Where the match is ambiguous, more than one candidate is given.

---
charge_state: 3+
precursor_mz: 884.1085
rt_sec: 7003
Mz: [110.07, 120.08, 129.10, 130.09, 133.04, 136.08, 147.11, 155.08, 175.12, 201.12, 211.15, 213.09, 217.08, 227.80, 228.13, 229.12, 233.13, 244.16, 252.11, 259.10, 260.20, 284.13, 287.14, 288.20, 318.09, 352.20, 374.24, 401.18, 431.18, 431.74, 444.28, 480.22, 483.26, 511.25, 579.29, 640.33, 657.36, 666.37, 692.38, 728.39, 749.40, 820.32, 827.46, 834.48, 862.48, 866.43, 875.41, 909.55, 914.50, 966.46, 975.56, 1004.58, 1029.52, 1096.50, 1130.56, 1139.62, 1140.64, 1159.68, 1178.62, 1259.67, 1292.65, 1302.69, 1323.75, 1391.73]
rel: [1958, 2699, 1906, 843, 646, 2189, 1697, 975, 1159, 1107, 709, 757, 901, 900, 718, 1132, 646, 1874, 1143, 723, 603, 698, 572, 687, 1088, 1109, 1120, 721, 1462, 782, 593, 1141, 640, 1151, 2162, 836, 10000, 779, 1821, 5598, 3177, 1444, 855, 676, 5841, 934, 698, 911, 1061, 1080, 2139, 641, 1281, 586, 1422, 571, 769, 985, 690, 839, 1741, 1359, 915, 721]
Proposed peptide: HNVEVLGILSDDVETDSVAPGENLK
P(correct): 99%
Other candidates: none found
Mods: none | Monoisotopic mass: 2649.3134 Da | Matched intensity: 67% | Cleavages seen: 18 of 24 | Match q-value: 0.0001 | Protein: Eukaryotic peptide chain release factor GTP-binding subunit ERF3A (Gspt1, Q8R050) | Protein positions: 476-500 | Species: Mus musculus | Observed mass: 2649.304 Da
Annotated peaks: immonium H 110.07 | y1-H2O 129.10 | y1-NH3 130.09 | y1 147.11 | PG internal 155.08 | LS internal 201.12 | TD internal 217.08 | NL internal 228.13 | VE internal 229.12 | b2 252.11 | y2 260.20 | PGE internal 284.13 | SDD internal 318.09 | y3 374.24 | LSDD internal 431.18 | b8++ 431.74 | b4 480.22 | PGENL internal 511.25 | b5 579.29 | y6-NH3 640.33 | y6 657.36 | b6 692.38 | y7 728.39 | b7 749.40 | y8 827.46 | a8 834.48 | b8 862.48 | y9 914.50 | b9 975.56 | y10 1029.52 | y11 1130.56 | b12 1292.65 | b13 1391.73

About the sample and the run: The specimen is from Mus musculus. Peptides were generated by digestion with trypsin. Acquisition details: instrument Orbitrap Exploris 480, fragmentation HCD.